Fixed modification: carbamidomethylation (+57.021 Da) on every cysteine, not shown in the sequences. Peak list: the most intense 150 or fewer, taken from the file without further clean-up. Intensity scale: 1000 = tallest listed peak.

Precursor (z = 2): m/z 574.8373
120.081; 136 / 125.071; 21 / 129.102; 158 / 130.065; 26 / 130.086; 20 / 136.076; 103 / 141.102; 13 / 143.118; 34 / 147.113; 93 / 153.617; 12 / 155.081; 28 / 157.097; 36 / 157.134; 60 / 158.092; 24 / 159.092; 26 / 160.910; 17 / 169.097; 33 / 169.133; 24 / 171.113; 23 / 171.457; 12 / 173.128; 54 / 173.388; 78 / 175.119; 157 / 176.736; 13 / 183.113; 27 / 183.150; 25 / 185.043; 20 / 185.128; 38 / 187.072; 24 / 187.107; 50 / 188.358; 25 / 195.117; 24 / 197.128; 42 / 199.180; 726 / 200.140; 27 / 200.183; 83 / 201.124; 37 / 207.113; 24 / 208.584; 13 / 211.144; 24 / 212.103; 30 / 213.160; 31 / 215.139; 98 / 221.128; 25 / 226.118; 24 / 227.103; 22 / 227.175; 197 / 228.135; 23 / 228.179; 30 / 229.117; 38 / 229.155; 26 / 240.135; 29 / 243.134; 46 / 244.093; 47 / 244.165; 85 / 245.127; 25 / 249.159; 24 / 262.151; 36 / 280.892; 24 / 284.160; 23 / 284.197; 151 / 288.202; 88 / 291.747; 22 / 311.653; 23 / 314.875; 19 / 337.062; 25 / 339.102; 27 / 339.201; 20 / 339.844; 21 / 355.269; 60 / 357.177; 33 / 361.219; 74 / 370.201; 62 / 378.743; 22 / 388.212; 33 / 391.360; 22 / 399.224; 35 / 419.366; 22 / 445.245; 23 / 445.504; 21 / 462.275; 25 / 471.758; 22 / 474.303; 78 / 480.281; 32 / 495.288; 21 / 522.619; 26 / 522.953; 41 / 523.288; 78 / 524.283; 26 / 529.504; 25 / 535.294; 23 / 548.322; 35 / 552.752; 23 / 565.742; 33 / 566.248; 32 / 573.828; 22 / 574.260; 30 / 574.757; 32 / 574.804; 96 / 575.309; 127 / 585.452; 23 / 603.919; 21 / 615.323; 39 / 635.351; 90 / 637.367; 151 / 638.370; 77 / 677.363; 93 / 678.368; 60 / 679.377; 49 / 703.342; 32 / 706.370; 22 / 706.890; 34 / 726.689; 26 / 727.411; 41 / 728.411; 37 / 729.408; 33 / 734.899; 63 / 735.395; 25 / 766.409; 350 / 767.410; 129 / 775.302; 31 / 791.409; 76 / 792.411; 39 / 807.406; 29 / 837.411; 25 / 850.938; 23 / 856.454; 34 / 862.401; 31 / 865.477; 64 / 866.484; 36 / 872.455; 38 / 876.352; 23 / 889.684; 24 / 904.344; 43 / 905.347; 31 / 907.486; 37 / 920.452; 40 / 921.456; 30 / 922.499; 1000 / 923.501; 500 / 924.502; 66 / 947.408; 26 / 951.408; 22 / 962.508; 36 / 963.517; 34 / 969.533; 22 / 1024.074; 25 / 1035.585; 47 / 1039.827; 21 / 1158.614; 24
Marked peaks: 175.119 (y1 +R); 262.151 (y2 +S); 361.219 (y3 +V); 474.303 (y4 +I); 637.367 (y5 +Y); 766.409 (y6 +E); 865.477 (y7 +V); 922.499 (y8 +G); 1035.585 (y9 +I); 227.175 (b2 +LI); 284.197 (b3 +G); 158.092 (y1-NH3); 245.127 (y2-NH3); 199.180 (a2); 129.102 (internal-GV-CO); 143.118 (internal-IG-CO); 157.097 (internal-GV); 169.097 (internal-VS-H2O); 171.113 (internal-IG); 187.107 (internal-VS); 201.124 (internal-VE-CO); 213.160 (internal-IV); 229.117 (internal-VE); 399.224 (internal-IGVE); 136.076 (imm(Y)); 200.183 (a2 isotope); 228.179 (b2 isotope); 638.370 (y5 isotope); 767.410 (y6 isotope); 866.484 (y7 isotope); 923.501 (y8 isotope); 924.502 (y8 2nd isotope)
Likeliest peptide: LIGVEYIVSR
Confidence: 99%
Molecular formula: C53H89N13O15
Precursor error: -0.1 ppm
Share of listed intensity explained: 52%
Backbone bonds with an ion: 9 of 9
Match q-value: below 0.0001
Measured neutral mass: 1147.660 Da
Order not shown by the fragments: none

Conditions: Conditions of this sample: organism: human gut microbiota; material: fecal microbes (stool). Enzymatic digestion was performed using trypsin. These are HCD spectra acquired on Orbitrap Fusion.